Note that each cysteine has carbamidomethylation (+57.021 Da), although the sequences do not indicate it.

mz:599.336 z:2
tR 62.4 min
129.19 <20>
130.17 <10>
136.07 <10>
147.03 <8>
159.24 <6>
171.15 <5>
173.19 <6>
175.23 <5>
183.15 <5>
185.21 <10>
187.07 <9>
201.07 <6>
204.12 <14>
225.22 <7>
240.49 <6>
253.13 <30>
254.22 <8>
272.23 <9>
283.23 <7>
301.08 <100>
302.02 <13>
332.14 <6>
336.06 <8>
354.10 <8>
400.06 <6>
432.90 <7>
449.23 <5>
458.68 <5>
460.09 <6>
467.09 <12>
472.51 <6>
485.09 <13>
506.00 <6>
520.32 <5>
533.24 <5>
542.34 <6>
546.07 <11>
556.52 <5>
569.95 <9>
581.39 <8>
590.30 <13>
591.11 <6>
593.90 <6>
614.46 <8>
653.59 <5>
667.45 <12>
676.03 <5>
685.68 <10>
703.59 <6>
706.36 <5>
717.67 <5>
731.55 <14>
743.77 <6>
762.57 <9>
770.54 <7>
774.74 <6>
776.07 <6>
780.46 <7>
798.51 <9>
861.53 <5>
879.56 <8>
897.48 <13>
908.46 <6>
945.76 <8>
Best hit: DHTLFALVPGK (99%)
Modifications: none
Calculated monoisotopic mass: 1196.6554 Da
Explained intensity: 50%
Bond coverage: 8 of 10
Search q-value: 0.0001
Taxon: Methylorubrum extorquens
Observed mass: 1196.657 Da
Residues the ladder does not order: D1-H2, A6-L7
Peak annotations: 147.03 -> y1; 204.12 -> y2; 301.08 -> y3; 731.55 -> y7; 253.13 -> b2; 354.10 -> b3; 467.09 -> b4; 614.46 -> b5; 798.51 -> b7; 897.48 -> b8; 129.19 -> y1-H2O; 187.07 -> y2-NH3; 283.23 -> y3-H2O; 336.06 -> b3-H2O; 449.23 -> b4-H2O; 667.45 -> b6-H2O; 780.46 -> b7-H2O; 879.56 -> b8-H2O; 225.22 -> a2; 590.30 -> p-H2O 2+

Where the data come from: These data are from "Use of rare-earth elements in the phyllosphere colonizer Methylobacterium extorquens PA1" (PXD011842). The sample analysed here came from Methylorubrum extorquens PA1. Sample details: strain: PA1; material: bacterial cells; setting: in planta (Arabidopsis thaliana phyllosphere). Enzyme: trypsin. Fragmentation by HCD; spectra measured on Orbitrap Fusion. MS2 resolution: low (0.5 m/z tolerance).